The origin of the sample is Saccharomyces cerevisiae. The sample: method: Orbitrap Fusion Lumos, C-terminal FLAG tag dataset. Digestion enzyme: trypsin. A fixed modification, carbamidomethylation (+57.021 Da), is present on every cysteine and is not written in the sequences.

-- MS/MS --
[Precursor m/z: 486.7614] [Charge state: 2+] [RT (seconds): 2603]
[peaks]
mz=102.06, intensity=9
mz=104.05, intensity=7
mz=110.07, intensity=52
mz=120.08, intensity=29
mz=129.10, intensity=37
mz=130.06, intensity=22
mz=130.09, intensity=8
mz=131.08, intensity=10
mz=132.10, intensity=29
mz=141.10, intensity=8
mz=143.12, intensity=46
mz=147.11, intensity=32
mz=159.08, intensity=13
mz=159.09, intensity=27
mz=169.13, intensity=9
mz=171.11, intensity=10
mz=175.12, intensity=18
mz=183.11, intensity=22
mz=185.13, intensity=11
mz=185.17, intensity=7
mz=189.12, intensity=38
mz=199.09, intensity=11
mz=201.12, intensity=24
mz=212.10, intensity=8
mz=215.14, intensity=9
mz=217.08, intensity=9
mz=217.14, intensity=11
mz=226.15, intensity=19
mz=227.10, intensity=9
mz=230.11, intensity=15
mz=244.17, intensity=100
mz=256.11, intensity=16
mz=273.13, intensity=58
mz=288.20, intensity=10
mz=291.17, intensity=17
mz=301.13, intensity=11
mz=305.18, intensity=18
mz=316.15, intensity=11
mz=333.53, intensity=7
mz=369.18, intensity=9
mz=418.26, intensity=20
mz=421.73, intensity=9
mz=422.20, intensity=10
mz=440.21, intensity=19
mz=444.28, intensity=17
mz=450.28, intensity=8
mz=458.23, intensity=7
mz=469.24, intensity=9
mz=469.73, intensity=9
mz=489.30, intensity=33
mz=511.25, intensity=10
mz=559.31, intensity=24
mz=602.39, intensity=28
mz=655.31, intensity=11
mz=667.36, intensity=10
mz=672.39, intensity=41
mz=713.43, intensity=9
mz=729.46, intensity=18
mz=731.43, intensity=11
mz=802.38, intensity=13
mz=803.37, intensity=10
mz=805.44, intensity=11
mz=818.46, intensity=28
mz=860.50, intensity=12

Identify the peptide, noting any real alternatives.
NWLDSLPK
Match confidence: 0.99

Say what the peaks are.
y1-H2O: 129.10
y1-NH3: 130.09
y1: 147.11
Imm-W: 159.09
y2-H2O: 226.15
y2: 244.17
a2: 273.13
b2: 301.13
internal LDS: 316.15
y4: 444.28
y5: 559.31
y6: 672.39
Likely also present: EVASAALSELALGTK [z=3] - y3 305.18, y4 418.26, y5 489.30, y6 602.39, y7 731.43, y8 818.46